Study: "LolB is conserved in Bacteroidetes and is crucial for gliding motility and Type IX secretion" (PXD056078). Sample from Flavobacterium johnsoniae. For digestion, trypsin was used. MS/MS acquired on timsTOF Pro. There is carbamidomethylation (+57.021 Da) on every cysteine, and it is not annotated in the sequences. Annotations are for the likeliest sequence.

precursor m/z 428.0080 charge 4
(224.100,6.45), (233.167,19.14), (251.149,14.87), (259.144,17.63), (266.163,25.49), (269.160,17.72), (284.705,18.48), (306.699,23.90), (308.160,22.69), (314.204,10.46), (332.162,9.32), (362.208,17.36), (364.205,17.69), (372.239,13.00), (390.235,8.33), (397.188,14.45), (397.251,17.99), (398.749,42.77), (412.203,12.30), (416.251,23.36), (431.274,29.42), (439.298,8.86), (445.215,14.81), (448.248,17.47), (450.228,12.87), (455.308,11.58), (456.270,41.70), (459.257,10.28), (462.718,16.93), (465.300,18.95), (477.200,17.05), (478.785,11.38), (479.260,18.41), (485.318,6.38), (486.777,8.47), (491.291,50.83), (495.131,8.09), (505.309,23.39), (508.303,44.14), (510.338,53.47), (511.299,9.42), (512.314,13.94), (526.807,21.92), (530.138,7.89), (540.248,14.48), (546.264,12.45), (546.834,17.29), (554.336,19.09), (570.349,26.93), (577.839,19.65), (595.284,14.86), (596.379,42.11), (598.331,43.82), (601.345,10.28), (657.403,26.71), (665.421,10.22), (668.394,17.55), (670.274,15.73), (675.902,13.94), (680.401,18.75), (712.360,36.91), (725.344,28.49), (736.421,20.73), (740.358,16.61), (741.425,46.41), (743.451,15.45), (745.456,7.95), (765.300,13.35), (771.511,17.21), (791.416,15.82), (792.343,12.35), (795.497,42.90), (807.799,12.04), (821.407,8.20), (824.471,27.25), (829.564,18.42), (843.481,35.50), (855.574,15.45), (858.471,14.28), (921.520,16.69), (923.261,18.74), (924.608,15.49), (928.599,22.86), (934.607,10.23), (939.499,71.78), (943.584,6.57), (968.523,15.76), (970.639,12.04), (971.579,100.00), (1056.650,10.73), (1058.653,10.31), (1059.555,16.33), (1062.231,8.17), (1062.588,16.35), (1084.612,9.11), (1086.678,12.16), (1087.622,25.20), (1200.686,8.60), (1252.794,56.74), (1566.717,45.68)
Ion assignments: y3+ (397.251) | y4+ (510.338) | y5+ (657.403) | y10+ (1252.794) | b6+ (741.425) | b9++ (526.807) | y9-NH3++ (554.336) | y11-NH3++ (675.902) | b6-H2O++ (362.208) | b8-H2O+ (921.520) | a3+ (314.204)
Sequences that fit:
1. IDIDKRPTIFIIHK (prob. 0.90)
Modifications: none
Chemical formula: C80H133N21O20
Calculated monoisotopic mass: 1708.0036 Da
Precursor mass error: -0.4 ppm
Share of listed intensity explained: 15%
Backbone bonds with an ion: 5 of 13